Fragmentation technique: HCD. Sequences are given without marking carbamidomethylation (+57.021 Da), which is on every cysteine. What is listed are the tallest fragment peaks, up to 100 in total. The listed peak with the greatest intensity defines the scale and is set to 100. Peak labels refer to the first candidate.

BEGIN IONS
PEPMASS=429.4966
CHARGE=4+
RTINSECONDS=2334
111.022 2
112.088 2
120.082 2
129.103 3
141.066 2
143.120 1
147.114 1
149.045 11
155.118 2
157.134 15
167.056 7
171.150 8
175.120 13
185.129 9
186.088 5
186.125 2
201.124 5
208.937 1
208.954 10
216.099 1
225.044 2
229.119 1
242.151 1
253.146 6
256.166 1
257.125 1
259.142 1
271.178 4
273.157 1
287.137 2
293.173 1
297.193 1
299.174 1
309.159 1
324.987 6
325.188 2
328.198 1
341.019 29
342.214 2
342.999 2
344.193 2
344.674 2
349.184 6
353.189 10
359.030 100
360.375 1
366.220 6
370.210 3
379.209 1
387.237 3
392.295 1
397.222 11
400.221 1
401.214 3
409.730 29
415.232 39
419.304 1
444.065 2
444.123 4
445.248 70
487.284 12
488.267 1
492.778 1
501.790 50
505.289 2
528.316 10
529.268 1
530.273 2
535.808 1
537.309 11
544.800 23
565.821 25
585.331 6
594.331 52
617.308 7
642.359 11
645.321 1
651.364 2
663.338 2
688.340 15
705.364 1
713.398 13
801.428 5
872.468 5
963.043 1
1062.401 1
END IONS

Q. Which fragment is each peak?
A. 445.248 y8++; 594.331 y12++; 501.790 y9++; 415.232 b5; 409.730 y7++; 565.821 y11++; 157.134 internal-AL-CO; 688.340 y6-NH3; 175.120 y1; 713.398 b9; 537.309 y10++; 642.359 b8; 397.222 b5-H2O; 353.189 y6++; 528.316 b6; 185.129 internal-AL; 617.308 y5-NH3; 253.146 y4++; 349.184 y3; 186.088 internal-GGA; 801.428 y7-NH3; 872.468 y8-NH3; 387.237 a5; 401.214 y7-NH3++; 287.137 internal-GSAA; 505.289 y4; 186.125 b2; 344.674 y6-NH3++; 344.193 b4; 112.088 imm. R-NH3; 705.364 y6; 299.174 internal-ALGG; 256.166 internal-AAL; 273.157 b3; 242.151 internal-ALG; 309.159 y5-NH3++; 293.173 b7++; 216.099 internal-GSA

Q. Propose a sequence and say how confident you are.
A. KGSAALGGALALAERSSR (very strong, 99%)

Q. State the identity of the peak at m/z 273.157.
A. The signal at m/z 273.157 corresponds to b3, namely the first 3 residues (KGS), charge 1+.

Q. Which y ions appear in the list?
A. y1, y3, y4, y6, y7, y8, y9, y10, y11 and y12.